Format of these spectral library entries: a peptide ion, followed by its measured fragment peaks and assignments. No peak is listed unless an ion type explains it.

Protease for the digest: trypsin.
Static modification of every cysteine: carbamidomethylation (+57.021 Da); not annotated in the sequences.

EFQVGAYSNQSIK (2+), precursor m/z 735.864
120.081 138 Imm-F
129.066 56 internal GA
129.102 49 y1-H2O
130.087 63 y1-NH3
136.076 155 Imm-Y
147.113 106 y1
200.139 93 internal QV-CO
228.134 110 internal QV
243.110 35 internal NQ
249.123 239 a2
251.103 25 internal YS
259.108 267 b2-H2O
260.197 31 y2
276.134 175 internal FQ
277.116 59 b2
330.142 25 internal SNQ
347.229 84 y3
377.182 23 a3
387.166 685 b3-H2O
405.177 339 b3
475.286 49 y4
486.234 81 b4-H2O
493.204 25 internal YSNQ
504.246 55 b4
543.256 86 b5-H2O
588.804 92 y11-H2O 2+
589.327 94 y5
676.364 249 y6
821.412 59 y7-H2O
822.404 39 y7-NH3
839.426 326 y7
910.466 169 y8
949.471 34 y9-H2O
950.461 47 y9-NH3
967.485 999 y9
1066.554 373 y10
1177.581 45 y11-NH3
1194.619 36 y11
ID confidence: 99%

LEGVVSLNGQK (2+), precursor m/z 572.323
84.045 200 Imm-E-H2O
84.082 199 Imm-K-NH3
86.097 999 Imm-L/I
101.072 50 Imm-Q
102.056 64 Imm-E
129.103 414 y1-H2O
130.087 86 y1-NH3
147.113 202 y1
215.140 758 a2
243.135 537 b2
300.156 448 b3
332.194 54 y3
446.240 73 y4
559.321 72 y5
646.350 408 y6
745.422 448 y7
901.520 452 y9
ID confidence: 99%

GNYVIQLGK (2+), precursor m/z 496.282
72.082 201 Imm-V
84.045 88 Imm-Q-NH3
84.081 163 Imm-K-NH3
86.097 528 Imm-L/I
87.056 19 Imm-N
101.071 38 Imm-Q
129.102 230 y1-H2O
130.086 114 y1-NH3
136.076 999 Imm-Y
144.077 45 a2
147.113 187 y1
155.045 270 b2-NH3
172.072 378 b2
186.123 63 y2-H2O
204.134 260 y2
235.144 242 internal YV-CO
242.150 211 internal IQ
263.139 67 internal YV
299.172 18 internal QLG
307.142 42 a3
317.218 465 y3
318.109 40 b3-NH3
335.135 284 b3
341.219 113 internal VIQ
355.234 55 internal IQL
376.222 17 internal YVI
417.176 74 b4-NH3
427.266 100 y4-H2O
428.250 161 y4-NH3
434.205 35 b4
445.278 160 y4
504.282 20 internal YVIQ
558.360 834 y5
657.429 357 y6
820.500 29 y7
ID confidence: 99%

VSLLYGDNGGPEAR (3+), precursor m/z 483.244
136.076 922 Imm-Y
158.092 60 y1-NH3
159.113 272 a2
169.097 54 b2-H2O
172.072 46 internal NG
173.056 54 internal GD
173.129 234 internal SL-CO
175.119 267 y1
187.108 250 b2
199.108 45 internal PE-CO
199.180 195 internal LL-CO
201.124 167 internal SL
221.091 64 internal YG
227.102 80 internal PE
227.175 86 internal LL
236.629 426 y4 2+
246.156 619 y2
249.160 286 internal LY-CO
265.140 49 y5 2+
277.155 86 internal LY
282.182 674 b3-H2O
287.098 64 internal GDN
296.197 52 internal SLL-H2O
300.192 136 b3
314.208 155 internal SLL
336.120 85 internal YGD
344.121 58 internal GDNG
357.188 63 y3-H2O
375.199 258 y3
385.282 103 a4
413.275 128 b4
449.205 46 internal LYGD
450.160 64 internal YGDN
455.226 52 y4-NH3
472.251 999 y4
529.274 343 y5
576.339 53 b5
586.295 420 y6
683.310 111 y7-NH3
700.337 186 y7
748.385 56 b7
798.339 67 y8-NH3
815.371 65 y8
854.371 84 y9-H2O
855.362 208 y9-NH3
872.385 212 y9
1035.451 92 y10
ID confidence: 99%

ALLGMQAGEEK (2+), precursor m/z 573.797
84.046 16 Imm-E-H2O
84.082 11 Imm-K-NH3
86.097 721 Imm-L/I
104.054 63 Imm-M
129.103 15 y1-H2O
130.087 16 y1-NH3
143.118 14 internal LG-CO
147.114 37 y1
157.134 999 a2
171.114 53 internal LG
185.129 421 b2
187.072 13 internal GE
258.146 42 y2-H2O
260.108 34 internal MQ
276.157 80 y2
298.214 47 b3
302.153 11 internal LGM
355.236 20 b4
387.187 14 y3-H2O
396.682 38 y7 2+
462.221 165 y4
481.736 69 y9 2+
533.259 240 y5
643.304 32 y6-H2O
644.297 82 y6-NH3
661.320 111 y6
792.360 123 y7
849.381 537 y8
962.463 162 y9
ID confidence: 99%